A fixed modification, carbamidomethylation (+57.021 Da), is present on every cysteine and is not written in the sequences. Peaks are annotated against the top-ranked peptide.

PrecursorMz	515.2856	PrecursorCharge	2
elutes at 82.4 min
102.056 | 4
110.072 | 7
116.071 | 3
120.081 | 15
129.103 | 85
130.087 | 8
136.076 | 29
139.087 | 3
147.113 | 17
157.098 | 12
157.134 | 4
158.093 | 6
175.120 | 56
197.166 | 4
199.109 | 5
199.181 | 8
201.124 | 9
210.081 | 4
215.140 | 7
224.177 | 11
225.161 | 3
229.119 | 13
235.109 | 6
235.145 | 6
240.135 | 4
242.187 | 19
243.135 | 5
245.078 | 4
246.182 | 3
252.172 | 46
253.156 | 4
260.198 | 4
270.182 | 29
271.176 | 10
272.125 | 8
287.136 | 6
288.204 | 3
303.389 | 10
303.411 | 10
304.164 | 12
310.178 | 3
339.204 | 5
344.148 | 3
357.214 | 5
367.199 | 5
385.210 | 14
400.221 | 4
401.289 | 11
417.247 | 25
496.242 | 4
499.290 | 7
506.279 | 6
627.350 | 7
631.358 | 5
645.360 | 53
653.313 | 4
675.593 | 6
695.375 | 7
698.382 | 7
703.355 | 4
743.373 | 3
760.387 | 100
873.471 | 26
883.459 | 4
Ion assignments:
175.120: y1 +R
304.164: y2 +E
417.247: y3 +I
645.360: y5 +EV
760.387: y6 +D
873.471: y7 +L
157.098: b1 +[Formyl]-K
270.182: b2 +L
385.210: b3 +D
158.093: y1-NH3
287.136: y2-NH3
400.221: y3-NH3
499.290: y4-NH3
627.350: y5-H2O
252.172: b2-H2O
253.156: b2-NH3
367.199: b3-H2O
496.242: b4-H2O
129.103: a1
242.187: a2
357.214: a3
506.279: precursor-H2O++
201.124: LD-CO internal
215.140: IE-CO internal
229.119: LD internal
243.135: IE internal
245.078: DE internal
344.148: DEV internal
102.056: imm E
Candidate sequences:
- [Formyl]-KLDEVIER: 90%
Modifications: formylation on the N-terminus | Chemical formula: C44H76N12O16 | Bond coverage: 6 of 7 | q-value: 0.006 | Observed mass: 1028.557 Da

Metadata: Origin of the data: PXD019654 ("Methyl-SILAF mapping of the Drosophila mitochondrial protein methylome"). organism=Drosophila melanogaster. The proteins were cleaved with trypsin. Fragmentation = HCD.